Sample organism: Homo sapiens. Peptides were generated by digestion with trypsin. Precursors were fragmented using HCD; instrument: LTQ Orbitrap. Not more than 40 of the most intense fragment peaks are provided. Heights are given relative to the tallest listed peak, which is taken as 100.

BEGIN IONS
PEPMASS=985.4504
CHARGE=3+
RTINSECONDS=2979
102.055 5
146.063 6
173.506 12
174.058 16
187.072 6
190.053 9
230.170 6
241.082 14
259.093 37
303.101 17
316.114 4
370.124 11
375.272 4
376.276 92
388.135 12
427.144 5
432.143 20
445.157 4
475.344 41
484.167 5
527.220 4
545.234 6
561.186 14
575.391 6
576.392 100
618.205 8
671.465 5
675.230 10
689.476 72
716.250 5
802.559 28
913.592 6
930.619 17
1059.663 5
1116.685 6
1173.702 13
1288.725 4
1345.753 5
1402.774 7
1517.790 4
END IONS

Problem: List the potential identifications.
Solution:
#1 [Acetyl]-M[Oxidation]EEEGGSSGGAAGTSADGGDGGEQLLTVK[TMT6plex] [99%]

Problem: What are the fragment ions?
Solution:
ion	m/z
imm. E	102.055
internal-EG	187.072
b1+	190.053
cleaved tag	230.170
internal-EE-H2O	241.082
internal-EE	259.093
internal-EEG	316.114
internal-EEE-H2O	370.124
y1+	376.276
internal-EEE	388.135
internal-EEEG	445.157
y2+	475.344
y3+	576.392
y4-H2O+	671.465
y4+	689.476
y5+	802.559
y6-NH3+	913.592
y6+	930.619
y7+	1059.663
y8+	1116.685
y9+	1173.702
y10+	1288.725
y11+	1345.753
y12+	1402.774
y13+	1517.790

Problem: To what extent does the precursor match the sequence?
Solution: Theoretical m/z 985.4505; mass error -0.1 ppm.

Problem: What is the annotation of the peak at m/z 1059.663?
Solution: The peak at m/z 1059.663 is y7+: the last 7 residues (EQLLTVK), charge 1+.

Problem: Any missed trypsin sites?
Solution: Missed cleavages: none.

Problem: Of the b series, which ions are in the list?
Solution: b1.